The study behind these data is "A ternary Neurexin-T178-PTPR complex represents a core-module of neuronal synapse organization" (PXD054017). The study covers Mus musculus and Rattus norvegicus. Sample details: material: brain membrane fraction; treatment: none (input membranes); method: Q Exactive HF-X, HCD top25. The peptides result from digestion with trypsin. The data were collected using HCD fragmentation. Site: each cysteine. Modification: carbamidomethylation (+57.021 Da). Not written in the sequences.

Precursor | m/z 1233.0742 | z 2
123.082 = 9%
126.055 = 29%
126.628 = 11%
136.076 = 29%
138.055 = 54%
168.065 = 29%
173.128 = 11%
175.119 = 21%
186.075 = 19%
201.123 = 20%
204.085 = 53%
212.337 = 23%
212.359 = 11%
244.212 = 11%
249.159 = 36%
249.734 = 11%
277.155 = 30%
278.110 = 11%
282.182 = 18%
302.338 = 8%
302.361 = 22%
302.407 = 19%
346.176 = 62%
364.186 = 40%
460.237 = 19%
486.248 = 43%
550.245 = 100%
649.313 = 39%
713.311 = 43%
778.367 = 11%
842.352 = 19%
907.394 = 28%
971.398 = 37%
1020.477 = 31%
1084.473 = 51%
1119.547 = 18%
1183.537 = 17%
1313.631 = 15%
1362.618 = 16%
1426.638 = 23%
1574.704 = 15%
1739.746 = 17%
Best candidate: LYSLSVDNFNEVLEEYPMM(ox)R, 50%; LYSLSVDNFNEVLEEYPM(ox)MR, 50%
Measured neutral mass: 2464.134 Da
Assigned peaks, assuming the first: 136.076 -> immonium Y, 173.128 -> SL-CO internal, 175.119 -> y1, 201.123 -> SL internal, 249.159 -> a2, 277.155 -> b2, 346.176 -> b3-H2O, 364.186 -> b3, 486.248 -> y4-CH4SO, 550.245 -> y4, 649.313 -> y5-CH4SO, 713.311 -> y5, 842.352 -> y6, 907.394 -> y7-CH4SO, 971.398 -> y7, 1020.477 -> y8-CH4SO, 1084.473 -> y8, 1119.547 -> y9-CH4SO, 1183.537 -> y9, 1362.618 -> y11-CH4SO, 1426.638 -> y11